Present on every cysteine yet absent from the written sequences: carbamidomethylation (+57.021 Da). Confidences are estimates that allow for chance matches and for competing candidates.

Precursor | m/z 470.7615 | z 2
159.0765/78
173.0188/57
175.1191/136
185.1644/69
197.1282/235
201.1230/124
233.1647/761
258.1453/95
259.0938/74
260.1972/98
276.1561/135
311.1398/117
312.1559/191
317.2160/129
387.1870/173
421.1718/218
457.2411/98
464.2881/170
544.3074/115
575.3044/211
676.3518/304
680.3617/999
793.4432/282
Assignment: FLSEFGIK (confidence 95%)
Modifications: none
Error: +2.0 ppm
Matched intensity: 57%
From protein: Chorismate synthase (aroC, O66493)
Protein positions: 152-159
Residues the ladder does not order: S3-E4, I7-K8
Marked peaks: 680.3617 -> y6 | 233.1647 -> a2 | 793.4432 -> y7 | 421.1718 -> int SEFG | 464.2881 -> y4 | 317.2160 -> y3 | 201.1230 -> int LS | 260.1972 -> y2

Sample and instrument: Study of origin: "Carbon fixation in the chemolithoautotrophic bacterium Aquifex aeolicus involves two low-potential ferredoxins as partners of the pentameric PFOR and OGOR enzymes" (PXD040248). Sample origin: Aquifex aeolicus. Recorded for this sample: strain: VF5; material: cells; medium: SME mineral medium with H2/CO2 and thiosulfate; time: late exponential phase; extract: soluble fraction. Proteins were digested with trypsin. Note that the data were acquired on Q Exactive with HCD fragmentation.